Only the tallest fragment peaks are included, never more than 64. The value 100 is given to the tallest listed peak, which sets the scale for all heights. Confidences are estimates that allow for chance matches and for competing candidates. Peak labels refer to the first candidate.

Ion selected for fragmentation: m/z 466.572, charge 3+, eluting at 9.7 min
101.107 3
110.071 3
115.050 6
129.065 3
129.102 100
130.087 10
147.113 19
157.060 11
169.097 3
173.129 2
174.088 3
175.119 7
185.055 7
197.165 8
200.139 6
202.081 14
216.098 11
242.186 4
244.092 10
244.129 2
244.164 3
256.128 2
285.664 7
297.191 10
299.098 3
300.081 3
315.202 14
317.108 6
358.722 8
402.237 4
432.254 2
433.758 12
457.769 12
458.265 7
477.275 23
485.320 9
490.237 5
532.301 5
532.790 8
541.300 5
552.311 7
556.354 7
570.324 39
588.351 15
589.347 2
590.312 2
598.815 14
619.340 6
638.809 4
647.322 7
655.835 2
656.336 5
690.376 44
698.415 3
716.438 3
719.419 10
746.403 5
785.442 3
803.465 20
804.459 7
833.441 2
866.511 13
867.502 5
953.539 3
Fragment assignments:
147.113 → y1+
315.202 → y3+
402.237 → y4+
570.324 → y6+
285.664 → y6++
698.415 → y7+
866.511 → y9+
433.758 → y9++
953.539 → y10+
477.275 → y10++
541.300 → y11++
598.815 → y12++
655.835 → y13++
202.081 → b2+
317.108 → b3+
129.102 → y1-H2O+
130.087 → y1-NH3+
200.139 → y2-H2O+
297.191 → y3-H2O+
552.311 → y6-H2O+
532.301 → y11-H2O++
532.790 → y11-NH3++
647.322 → y13-NH3++
185.055 → b2-NH3+
299.098 → b3-H2O+
300.081 → b3-NH3+
174.088 → a2+
256.128 → internal-SPA
101.107 → Imm-K
Proposed peptide: SNDQSPAKPASPAK (almost certain)
Modifications: none
Elemental formula: C58H96N18O22
Explained intensity: 58%
Cleavages seen: 10 of 13
Protein: Uncharacterized protein (A0A7M7LJU2)
Protein positions: 268-281
Order not fixed by the main ion series: P6-A7, P9-A10, P12-A13

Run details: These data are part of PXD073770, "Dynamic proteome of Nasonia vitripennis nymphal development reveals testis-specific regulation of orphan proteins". Taxon: Nasonia vitripennis. Digestion of the proteins employed trypsin. Data were collected on Q Exactive HF.